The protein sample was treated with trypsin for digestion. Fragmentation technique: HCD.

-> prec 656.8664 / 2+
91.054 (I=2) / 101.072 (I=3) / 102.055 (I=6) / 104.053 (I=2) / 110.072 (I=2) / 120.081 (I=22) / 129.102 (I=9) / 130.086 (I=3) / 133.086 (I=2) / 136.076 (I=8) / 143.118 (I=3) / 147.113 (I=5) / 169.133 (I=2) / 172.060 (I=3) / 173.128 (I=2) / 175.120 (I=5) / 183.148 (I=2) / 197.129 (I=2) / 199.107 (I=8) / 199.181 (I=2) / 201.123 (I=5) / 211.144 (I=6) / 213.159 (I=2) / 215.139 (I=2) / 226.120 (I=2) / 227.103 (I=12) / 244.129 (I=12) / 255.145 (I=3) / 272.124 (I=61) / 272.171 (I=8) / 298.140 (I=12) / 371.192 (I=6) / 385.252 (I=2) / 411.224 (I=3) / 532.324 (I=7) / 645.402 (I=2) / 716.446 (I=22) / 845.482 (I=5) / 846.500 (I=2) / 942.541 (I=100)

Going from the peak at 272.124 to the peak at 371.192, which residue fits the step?
The separation is 99.068, consistent with valine (V) at residue mass 99.068.

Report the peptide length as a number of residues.
Residues: 11.

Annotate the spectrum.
[(175.120, "y1"), (272.171, "y2"), (385.252, "y3"), (532.324, "y4"), (645.402, "y5"), (716.446, "y6"), (845.482, "y7"), (942.541, "y8"), (272.124, "b2"), (371.192, "b3"), (255.145, "y2-NH3"), (244.129, "a2"), (169.133, "internal-VP-CO"), (183.148, "internal-LP-CO"), (197.129, "internal-VP"), (199.107, "internal-PE-CO"), (211.144, "internal-LP"), (213.159, "internal-IV"), (227.103, "internal-PE"), (298.140, "internal-PEA"), (411.224, "internal-PEAL"), (102.055, "imm. E"), (120.081, "imm. F")]

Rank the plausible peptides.
(carb)-DIVPEALFLPR
Match probability: 0.99